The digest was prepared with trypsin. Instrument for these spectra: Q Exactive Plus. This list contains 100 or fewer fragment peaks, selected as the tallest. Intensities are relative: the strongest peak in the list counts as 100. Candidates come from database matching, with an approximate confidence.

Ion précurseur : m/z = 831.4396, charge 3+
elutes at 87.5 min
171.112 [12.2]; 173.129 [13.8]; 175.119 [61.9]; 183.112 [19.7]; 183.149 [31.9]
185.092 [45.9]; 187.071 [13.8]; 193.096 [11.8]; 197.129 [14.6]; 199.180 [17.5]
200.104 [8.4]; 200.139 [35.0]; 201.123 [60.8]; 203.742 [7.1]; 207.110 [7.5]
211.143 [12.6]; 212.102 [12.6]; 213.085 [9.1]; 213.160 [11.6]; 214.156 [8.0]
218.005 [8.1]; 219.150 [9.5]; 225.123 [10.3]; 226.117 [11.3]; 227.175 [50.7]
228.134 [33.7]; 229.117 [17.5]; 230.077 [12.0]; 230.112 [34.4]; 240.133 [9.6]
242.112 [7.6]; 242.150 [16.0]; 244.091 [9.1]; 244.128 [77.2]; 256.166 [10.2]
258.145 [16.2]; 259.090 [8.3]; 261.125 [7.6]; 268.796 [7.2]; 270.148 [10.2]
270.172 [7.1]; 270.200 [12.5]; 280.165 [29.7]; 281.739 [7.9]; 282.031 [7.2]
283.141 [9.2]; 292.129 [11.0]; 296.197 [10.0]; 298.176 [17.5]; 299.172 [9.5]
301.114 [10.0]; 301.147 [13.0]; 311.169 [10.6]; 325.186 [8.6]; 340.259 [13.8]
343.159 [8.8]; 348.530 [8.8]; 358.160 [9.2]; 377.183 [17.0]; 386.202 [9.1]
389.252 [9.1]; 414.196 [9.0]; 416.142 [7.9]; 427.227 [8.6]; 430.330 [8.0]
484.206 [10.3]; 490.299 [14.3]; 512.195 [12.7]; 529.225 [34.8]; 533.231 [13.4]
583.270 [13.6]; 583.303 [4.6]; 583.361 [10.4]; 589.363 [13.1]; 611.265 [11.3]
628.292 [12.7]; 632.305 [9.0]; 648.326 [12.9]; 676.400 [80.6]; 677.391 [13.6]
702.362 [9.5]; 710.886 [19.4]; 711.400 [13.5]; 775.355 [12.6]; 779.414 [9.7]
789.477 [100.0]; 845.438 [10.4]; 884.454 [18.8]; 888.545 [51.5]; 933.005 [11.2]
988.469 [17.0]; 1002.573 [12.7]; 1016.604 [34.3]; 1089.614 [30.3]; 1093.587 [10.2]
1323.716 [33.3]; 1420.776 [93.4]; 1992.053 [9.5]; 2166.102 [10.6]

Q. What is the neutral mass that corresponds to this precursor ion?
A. It is 2491.297 Da, since (m/z − 1.00728) × 3 gives that value.

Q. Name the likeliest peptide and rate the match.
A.
#1 DADNLVFPSLPSGYQVLSVTTLR 0.99

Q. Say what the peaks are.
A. 175.119 (y1), 187.071 (b2), 242.112 (int. PSG), 280.165 (int. PSL-H2O), 298.176 (int. PSL), 301.114 (int. ADN), 343.159 (int. DNL), 389.252 (y3), 414.196 (int. ADNL), 416.142 (b4), 490.299 (y4), 512.195 (b5-NH3), 529.225 (b5), 533.231 (int. PSGYQ), 589.363 (y5), 611.265 (b6-NH3), 628.292 (b6), 632.305 (int. PSGYQV), 676.400 (y6), 710.886 (y13++), 775.355 (b7), 789.477 (y7), 888.545 (y8), 933.005 (y17++), 1016.604 (y9), 1323.716 (y12), 1420.776 (y13)

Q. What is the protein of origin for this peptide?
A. PH domain-containing protein (PTTT1_LOCUS28394, A0A8J9S969), residues 122 to 144.

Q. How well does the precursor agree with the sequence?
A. Theory gives m/z 831.4392; the error is then +0.4 ppm.